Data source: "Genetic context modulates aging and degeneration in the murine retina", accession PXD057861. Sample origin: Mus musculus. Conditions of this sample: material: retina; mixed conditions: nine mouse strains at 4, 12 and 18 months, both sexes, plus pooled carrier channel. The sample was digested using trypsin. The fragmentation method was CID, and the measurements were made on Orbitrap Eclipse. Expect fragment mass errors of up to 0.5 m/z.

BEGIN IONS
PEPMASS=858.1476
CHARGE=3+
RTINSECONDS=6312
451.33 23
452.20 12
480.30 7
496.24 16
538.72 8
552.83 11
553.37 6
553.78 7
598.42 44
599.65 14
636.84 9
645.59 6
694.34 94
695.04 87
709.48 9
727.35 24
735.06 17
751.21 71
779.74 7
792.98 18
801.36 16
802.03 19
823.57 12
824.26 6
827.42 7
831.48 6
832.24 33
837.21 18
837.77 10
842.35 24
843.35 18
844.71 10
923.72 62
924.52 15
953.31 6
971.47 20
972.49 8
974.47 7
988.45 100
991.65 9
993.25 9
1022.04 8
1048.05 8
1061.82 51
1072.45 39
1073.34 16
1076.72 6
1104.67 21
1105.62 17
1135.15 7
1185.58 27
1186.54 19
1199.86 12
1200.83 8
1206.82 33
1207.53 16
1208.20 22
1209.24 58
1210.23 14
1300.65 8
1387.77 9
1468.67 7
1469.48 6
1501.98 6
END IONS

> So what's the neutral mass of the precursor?
Taking the proton mass 1.00728 off the m/z and then multiplying by 3 gives 2571.421 Da.

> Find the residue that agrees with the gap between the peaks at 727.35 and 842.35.
A difference of 115.00 is observed; it matches aspartate (D), residue mass 115.03.

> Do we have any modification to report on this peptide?
Yes, it has a TMTpro tag on the N-terminus and a TMTpro tag on K17.

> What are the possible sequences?
[+304.2071]-RLFVGNLPADITEDEFK[+304.2071] 99%

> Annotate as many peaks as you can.
451.33 is y1, 496.24 is b6^2, 552.83 is b7^2, 598.42 is y2, 636.84 is b9^2, 694.34 is b10^2, 709.48 is y3-H2O, 727.35 is y3, 735.06 is y10^2, 751.21 is b11^2, 801.36 is b12^2, 842.35 is y4, 923.72 is b14^2, 971.47 is y5, 972.49 is y5+i, 974.47 is b6-NH3, 988.45 is b15^2, 991.65 is b6, 1061.82 is b16^2, 1072.45 is y6, 1073.34 is y6+i, 1076.72 is a7, 1104.67 is b7, 1105.62 is b7+i, 1185.58 is y7, 1186.54 is y7+i, 1300.65 is y8, 1387.77 is b10, 1468.67 is y10, 1469.48 is y10+i

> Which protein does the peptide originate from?
Splicing factor, proline- and glutamine-rich (Sfpq, Q8VIJ6), residues 290 to 306.

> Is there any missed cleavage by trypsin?
After R1; 1 in total.

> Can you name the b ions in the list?
b6, b7, b9, b10, b11, b12, b14, b15 and b16.